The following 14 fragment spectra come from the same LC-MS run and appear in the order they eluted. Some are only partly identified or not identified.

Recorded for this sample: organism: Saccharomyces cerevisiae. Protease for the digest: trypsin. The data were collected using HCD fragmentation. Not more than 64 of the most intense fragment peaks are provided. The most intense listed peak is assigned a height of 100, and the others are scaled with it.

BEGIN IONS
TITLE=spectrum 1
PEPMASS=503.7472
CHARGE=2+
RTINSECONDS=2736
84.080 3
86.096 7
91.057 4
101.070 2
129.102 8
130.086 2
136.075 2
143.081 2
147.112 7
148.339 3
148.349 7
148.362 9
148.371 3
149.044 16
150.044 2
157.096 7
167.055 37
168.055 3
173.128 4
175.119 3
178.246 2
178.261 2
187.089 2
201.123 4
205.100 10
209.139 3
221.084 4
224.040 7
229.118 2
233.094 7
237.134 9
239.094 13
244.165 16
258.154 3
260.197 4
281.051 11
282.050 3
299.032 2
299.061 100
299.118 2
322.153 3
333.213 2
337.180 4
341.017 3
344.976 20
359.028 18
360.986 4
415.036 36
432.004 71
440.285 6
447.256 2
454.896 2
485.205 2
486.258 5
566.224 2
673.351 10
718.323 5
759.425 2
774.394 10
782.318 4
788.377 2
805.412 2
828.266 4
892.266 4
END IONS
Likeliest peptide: TMTPEQATK
Confidence: toss-up
Peak labels: [(84.080, "imm. K-NH3"), (101.070, "imm. Q"), (129.102, "y1-H2O"), (130.086, "y1-NH3"), (147.112, "y1"), (205.100, "a2"), (233.094, "b2"), (337.180, "y6(2+)"), (447.256, "y4"), (673.351, "y6"), (774.394, "y7")]

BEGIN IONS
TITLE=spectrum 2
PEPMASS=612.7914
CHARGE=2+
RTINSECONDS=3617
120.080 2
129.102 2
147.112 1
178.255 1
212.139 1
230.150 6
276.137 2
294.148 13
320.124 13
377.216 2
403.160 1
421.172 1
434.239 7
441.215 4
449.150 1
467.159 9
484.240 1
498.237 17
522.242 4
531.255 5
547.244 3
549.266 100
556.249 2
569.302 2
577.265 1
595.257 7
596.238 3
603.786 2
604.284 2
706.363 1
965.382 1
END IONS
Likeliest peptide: AGENFHHGDKL
Confidence: very likely
Precursor mass error: -0.1 ppm
Peak labels: [(120.080, "imm. F"), (320.124, "b6-NH3(2+)"), (484.240, "y8(2+)"), (547.244, "b10(2+)"), (569.302, "y5"), (577.265, "y10(2+)"), (603.786, "parent-H2O(2+)"), (604.284, "parent-NH3(2+)"), (706.363, "y6"), (965.382, "b9")]

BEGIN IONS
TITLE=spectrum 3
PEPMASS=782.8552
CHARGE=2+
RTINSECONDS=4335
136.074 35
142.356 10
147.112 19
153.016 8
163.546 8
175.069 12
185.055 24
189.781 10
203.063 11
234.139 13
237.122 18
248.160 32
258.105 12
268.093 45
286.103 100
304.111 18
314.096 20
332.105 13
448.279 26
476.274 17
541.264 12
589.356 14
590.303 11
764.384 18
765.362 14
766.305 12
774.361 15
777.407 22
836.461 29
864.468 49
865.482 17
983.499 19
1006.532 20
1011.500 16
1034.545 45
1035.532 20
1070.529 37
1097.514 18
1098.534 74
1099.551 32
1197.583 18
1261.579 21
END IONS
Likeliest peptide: DSTYSM[Oxidation]SSTLS[Formyl]LTK
Confidence: likely
Peak labels: [(136.074, "imm. Y"), (147.112, "y1"), (175.069, "a2"), (185.055, "b2-H2O"), (203.063, "b2"), (248.160, "y2"), (286.103, "b3-H2O"), (304.111, "b3"), (476.274, "y4"), (541.264, "y10-NH3(2+)"), (589.356, "y5"), (864.468, "y8"), (1011.500, "y9"), (1098.534, "y10"), (1261.579, "y11")]

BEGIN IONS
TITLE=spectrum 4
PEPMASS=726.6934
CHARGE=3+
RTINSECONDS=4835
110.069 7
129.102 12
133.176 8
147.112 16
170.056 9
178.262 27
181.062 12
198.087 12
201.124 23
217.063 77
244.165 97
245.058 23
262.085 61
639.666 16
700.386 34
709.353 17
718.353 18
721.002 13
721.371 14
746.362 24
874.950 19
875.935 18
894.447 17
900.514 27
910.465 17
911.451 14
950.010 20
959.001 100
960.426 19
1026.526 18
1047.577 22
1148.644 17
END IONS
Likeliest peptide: M[Oxidation]NPAFQTSHTFSIGSQALPK
Confidence: very likely
Precursor mass error: +0.4 ppm
Peak labels: [(110.069, "imm. H"), (129.102, "y1-H2O"), (147.112, "y1"), (198.087, "b2-CH4SO"), (201.124, "int. SI"), (244.165, "y2"), (245.058, "b2-NH3"), (262.085, "b2"), (639.666, "y18(3+)"), (700.386, "y7"), (874.950, "y16(2+)"), (900.514, "y9"), (910.465, "y17(2+)"), (959.001, "y18(2+)"), (1047.577, "y10"), (1148.644, "y11")]

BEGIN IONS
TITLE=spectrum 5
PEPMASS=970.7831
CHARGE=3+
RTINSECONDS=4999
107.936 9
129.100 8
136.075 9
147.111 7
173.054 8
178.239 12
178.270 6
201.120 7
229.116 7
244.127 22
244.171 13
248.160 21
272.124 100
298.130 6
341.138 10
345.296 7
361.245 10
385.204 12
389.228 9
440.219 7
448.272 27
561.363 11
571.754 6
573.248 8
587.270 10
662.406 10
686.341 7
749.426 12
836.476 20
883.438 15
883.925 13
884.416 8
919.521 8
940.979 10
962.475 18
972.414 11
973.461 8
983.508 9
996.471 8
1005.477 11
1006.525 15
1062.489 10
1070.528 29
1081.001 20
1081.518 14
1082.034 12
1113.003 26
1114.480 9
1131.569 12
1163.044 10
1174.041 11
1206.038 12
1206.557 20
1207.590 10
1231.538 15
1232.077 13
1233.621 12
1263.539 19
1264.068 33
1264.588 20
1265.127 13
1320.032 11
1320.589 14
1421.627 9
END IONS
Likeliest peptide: DGVLDSVTDQDSK[Methyl]DSTYSM[Oxidation]SSTLSLTK
Confidence: toss-up
Not ruled out: DGVLDSVTDQDSKD[Methyl]STYSM[Oxidation]SSTLSLTK [long shot]; DGVLDSVTD[Methyl]QDSKDSTYSM[Oxidation]SSTLSLTK [long shot]; DGVLDSVTDQD[Methyl]SKDSTYSM[Oxidation]SSTLSLTK [long shot]
Localization is not certain.
Peak labels for the leading candidate: [(136.075, "imm. Y"), (147.111, "y1"), (173.054, "b2"), (229.116, "int. LD"), (244.127, "a3"), (248.160, "y2"), (272.124, "b3"), (361.245, "y3"), (385.204, "b4"), (448.272, "y4"), (561.363, "y5"), (587.270, "b6"), (662.406, "y6"), (686.341, "b7"), (749.426, "y7"), (836.476, "y8"), (883.438, "y16(2+)"), (884.416, "b9-H2O"), (983.508, "y9"), (996.471, "y18-NH3(2+)"), (1062.489, "y19(2+)"), (1070.528, "y10"), (1113.003, "y20(2+)"), (1206.038, "y22(2+)"), (1233.621, "y11")]

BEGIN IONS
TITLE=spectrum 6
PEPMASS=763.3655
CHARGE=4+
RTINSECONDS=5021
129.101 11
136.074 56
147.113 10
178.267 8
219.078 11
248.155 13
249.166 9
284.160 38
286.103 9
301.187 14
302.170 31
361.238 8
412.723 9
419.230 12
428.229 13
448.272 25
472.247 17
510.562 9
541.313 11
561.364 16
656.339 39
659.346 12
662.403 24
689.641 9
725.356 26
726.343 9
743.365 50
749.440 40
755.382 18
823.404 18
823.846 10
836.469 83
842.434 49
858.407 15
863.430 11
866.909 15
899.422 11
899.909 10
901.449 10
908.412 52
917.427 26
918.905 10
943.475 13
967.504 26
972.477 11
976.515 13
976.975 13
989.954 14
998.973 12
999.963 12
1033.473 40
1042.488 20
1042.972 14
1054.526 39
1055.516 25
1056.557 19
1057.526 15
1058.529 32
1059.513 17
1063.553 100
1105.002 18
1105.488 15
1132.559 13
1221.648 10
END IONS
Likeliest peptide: no reliable match

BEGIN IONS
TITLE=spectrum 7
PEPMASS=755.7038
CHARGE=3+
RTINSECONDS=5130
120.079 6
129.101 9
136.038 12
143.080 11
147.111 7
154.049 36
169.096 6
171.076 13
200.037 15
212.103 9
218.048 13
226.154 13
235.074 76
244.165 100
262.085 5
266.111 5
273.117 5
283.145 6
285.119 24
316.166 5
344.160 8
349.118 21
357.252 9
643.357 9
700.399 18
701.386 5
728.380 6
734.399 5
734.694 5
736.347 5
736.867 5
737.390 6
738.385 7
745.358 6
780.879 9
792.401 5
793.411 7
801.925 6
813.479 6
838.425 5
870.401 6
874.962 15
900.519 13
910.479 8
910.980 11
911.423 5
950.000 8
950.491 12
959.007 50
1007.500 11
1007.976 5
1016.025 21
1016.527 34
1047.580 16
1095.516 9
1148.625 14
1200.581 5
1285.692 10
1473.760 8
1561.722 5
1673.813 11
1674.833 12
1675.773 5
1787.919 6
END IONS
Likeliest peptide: SM[Oxidation]NPAFQTSHTFSIGSQALPK
Confidence: near certain
Precursor mass error: +0.0 ppm
Peak labels: [(120.079, "imm. F"), (129.101, "y1-H2O"), (147.111, "y1"), (169.096, "int. PA"), (171.076, "b2-CH4SO"), (212.103, "int. NP"), (226.154, "y2-H2O"), (235.074, "b2"), (244.165, "y2"), (262.085, "int. M[Oxidation]N"), (273.117, "int. GSQ"), (285.119, "b3-CH4SO"), (316.166, "int. PAF"), (344.160, "int. GSQA"), (349.118, "b3"), (357.252, "y3"), (643.357, "y12(2+)"), (700.399, "y7"), (728.380, "y14-H2O(2+)"), (737.390, "y14(2+)"), (792.401, "y15-H2O(2+)"), (813.479, "y8"), (874.962, "y16(2+)"), (900.519, "y9"), (910.479, "y17(2+)"), (910.980, "y17(2+) iso1"), (950.000, "y18-H2O(2+)"), (950.491, "y18-NH3(2+)"), (959.007, "y18(2+)"), (1007.500, "y19-NH3(2+)"), (1016.025, "y19(2+)"), (1016.527, "y19(2+) iso1"), (1047.580, "y10"), (1148.625, "y11"), (1285.692, "y12"), (1473.760, "y14")]

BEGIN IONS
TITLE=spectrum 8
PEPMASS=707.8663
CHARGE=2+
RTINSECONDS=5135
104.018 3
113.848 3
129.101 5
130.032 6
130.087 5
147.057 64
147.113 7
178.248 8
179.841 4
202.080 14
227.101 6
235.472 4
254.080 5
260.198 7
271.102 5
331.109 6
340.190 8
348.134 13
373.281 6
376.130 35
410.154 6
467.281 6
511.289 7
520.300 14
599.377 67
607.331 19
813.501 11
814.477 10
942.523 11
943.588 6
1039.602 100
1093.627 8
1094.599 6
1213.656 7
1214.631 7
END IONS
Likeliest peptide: SNC[+71.0371]PETIPEILK
Confidence: very likely
Peak labels: [(129.101, "y1-H2O"), (130.087, "y1-NH3"), (147.113, "y1"), (202.080, "b2"), (227.101, "int. PE"), (260.198, "y2"), (348.134, "a3"), (373.281, "y3"), (376.130, "b3"), (520.300, "y9(2+)"), (599.377, "y5"), (607.331, "y10(2+)"), (813.501, "y7"), (1039.602, "y9"), (1213.656, "y10")]

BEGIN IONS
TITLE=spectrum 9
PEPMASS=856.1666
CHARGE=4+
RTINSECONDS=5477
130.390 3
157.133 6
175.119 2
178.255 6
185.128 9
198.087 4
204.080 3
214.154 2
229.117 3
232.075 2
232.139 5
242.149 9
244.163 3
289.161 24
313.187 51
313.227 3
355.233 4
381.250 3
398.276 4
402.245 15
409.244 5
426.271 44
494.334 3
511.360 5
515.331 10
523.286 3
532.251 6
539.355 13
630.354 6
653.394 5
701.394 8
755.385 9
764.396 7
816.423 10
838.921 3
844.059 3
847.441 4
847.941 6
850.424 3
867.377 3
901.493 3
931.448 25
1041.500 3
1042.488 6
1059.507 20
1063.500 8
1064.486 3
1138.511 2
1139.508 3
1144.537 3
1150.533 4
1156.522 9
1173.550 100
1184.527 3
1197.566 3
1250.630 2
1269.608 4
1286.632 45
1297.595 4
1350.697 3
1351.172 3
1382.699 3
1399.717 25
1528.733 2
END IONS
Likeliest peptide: GC[+71.0371]ASFNATVIVLNHPGQISAGYSPVLDC[+71.0371]HTAH
Confidence: toss-up
Peak labels: [(204.080, "a2"), (232.075, "b2"), (532.251, "y9(2+)"), (867.377, "y7"), (1063.500, "y9"), (1144.537, "y21(2+)"), (1150.533, "y10"), (1250.630, "y23(2+)"), (1269.608, "b25-NH3(2+)"), (1350.697, "y25(2+)")]

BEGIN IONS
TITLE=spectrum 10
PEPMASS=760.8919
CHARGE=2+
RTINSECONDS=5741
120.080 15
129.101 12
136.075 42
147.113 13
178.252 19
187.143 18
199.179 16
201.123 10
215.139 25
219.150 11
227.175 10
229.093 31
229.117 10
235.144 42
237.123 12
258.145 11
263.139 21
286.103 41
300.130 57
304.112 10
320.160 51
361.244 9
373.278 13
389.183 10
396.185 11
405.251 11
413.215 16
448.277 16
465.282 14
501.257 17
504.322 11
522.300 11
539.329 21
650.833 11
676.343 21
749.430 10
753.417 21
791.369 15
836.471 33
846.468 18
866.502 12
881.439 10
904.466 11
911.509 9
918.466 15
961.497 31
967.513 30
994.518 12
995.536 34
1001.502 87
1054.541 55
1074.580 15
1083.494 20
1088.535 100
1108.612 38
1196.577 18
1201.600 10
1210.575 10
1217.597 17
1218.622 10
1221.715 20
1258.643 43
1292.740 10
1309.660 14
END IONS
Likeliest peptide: VYGISPLDFEQPR
Confidence: near certain
Precursor mass error: +1.4 ppm
Peak labels: [(120.080, "imm. F"), (136.075, "imm. Y"), (235.144, "a2"), (258.145, "int. GIS"), (263.139, "b2"), (320.160, "b3"), (396.185, "y6(2+)"), (501.257, "y8(2+)"), (676.343, "y5"), (791.369, "y6"), (904.466, "y7"), (1001.502, "y8"), (1088.535, "y9"), (1201.600, "y10"), (1258.643, "y11")]

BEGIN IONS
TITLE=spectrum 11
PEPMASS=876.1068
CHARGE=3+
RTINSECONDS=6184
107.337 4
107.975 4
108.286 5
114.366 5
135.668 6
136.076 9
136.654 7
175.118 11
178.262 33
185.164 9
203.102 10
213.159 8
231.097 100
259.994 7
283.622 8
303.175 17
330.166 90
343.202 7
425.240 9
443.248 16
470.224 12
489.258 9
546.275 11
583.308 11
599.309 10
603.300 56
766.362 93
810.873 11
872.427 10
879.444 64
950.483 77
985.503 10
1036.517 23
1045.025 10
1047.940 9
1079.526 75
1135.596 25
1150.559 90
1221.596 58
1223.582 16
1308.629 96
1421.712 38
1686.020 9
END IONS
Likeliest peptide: RGDN[Deamidated]LYRTEVLSAAEALYGGWQR
Confidence: likely
Not ruled out: RGDNLYRTEVLSAAEALYGGWQR picked at isotope +1 [long shot]
A deamidated peptide is hard to tell from a heavier isotope of the unmodified one.
Peak labels for the leading candidate: [(136.076, "imm. Y"), (175.118, "y1"), (185.164, "int. VL-CO"), (203.102, "int. TE-CO"), (213.159, "int. VL"), (231.097, "int. TE"), (303.175, "y2"), (330.166, "int. TEV"), (443.248, "int. TEVL"), (489.258, "y3"), (546.275, "y4"), (603.300, "y5"), (766.362, "y6"), (879.444, "y7"), (950.483, "y8"), (1079.526, "y9"), (1150.559, "y10"), (1221.596, "y11"), (1308.629, "y12"), (1421.712, "y13")]

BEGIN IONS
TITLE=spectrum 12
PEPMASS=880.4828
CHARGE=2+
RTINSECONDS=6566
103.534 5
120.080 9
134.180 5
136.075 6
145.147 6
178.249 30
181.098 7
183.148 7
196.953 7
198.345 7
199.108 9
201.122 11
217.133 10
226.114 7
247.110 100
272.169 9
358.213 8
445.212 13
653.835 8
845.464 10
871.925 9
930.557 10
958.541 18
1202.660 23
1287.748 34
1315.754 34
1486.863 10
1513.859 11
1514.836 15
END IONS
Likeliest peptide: RLVNTFNLPFLPTPM
Confidence: very likely
Precursor mass error: +1.1 ppm
Peak labels: [(120.080, "imm. F"), (181.098, "int. PT-H2O"), (199.108, "int. PT"), (247.110, "y2"), (358.213, "int. LPF"), (445.212, "y4"), (845.464, "b7"), (930.557, "a8"), (958.541, "b8"), (1202.660, "b10"), (1315.754, "b11"), (1513.859, "b13")]

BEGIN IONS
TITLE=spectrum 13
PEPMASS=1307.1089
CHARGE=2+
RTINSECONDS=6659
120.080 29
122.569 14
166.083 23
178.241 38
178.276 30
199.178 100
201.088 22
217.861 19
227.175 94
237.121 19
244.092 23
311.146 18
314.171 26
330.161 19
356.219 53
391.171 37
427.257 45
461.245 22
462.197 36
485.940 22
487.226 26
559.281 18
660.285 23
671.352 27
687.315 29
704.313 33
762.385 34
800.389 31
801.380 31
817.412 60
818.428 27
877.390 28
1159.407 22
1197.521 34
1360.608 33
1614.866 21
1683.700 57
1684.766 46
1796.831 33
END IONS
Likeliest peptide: LIEAFNEIAEDSEQFDKFYSAF
Confidence: very likely
Precursor mass error: +2.8 ppm
Peak labels: [(120.080, "imm. F"), (199.178, "a2"), (201.088, "int. EA"), (227.175, "b2"), (237.121, "y2"), (244.092, "int. NE"), (314.171, "int. IEA"), (356.219, "b3"), (427.257, "b4"), (462.197, "int. EAFN"), (487.226, "y4"), (671.352, "b6-NH3"), (762.385, "y6"), (800.389, "b7-NH3"), (817.412, "b7"), (1683.700, "y14"), (1796.831, "y15")]

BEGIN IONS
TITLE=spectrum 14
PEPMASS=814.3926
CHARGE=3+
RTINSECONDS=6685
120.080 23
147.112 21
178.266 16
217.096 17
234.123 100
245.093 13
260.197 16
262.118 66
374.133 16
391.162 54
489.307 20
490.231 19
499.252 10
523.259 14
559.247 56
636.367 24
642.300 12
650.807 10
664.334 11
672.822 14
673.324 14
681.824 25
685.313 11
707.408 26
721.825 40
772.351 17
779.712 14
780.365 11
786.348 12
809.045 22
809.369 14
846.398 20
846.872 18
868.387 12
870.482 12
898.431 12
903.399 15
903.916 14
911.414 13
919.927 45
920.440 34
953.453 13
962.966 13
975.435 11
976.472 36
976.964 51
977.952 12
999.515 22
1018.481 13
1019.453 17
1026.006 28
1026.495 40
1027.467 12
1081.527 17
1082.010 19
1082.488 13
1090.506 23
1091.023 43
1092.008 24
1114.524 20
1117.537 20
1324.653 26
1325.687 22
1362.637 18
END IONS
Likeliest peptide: NFEVLFLTDPIDEYAFTQLK and a calcium ion in place of two protons (+37.947 Da), position not fixed by the fragments
Confidence: very likely
Peak labels: [(120.080, "imm. F"), (147.112, "y1"), (234.123, "a2"), (245.093, "b2-NH3"), (260.197, "y2"), (262.118, "b2"), (374.133, "b3-NH3"), (391.162, "b3"), (489.307, "y4"), (490.231, "b4"), (636.367, "y5"), (707.408, "y6"), (846.398, "y14(2+)"), (870.482, "y7"), (911.414, "y15-NH3(2+)"), (919.927, "y15(2+)"), (976.472, "y16(2+)"), (999.515, "y8"), (1026.006, "y17(2+)"), (1081.527, "y18-H2O(2+)"), (1082.010, "y18-NH3(2+)"), (1090.506, "y18(2+)"), (1114.524, "y9"), (1324.653, "y11")]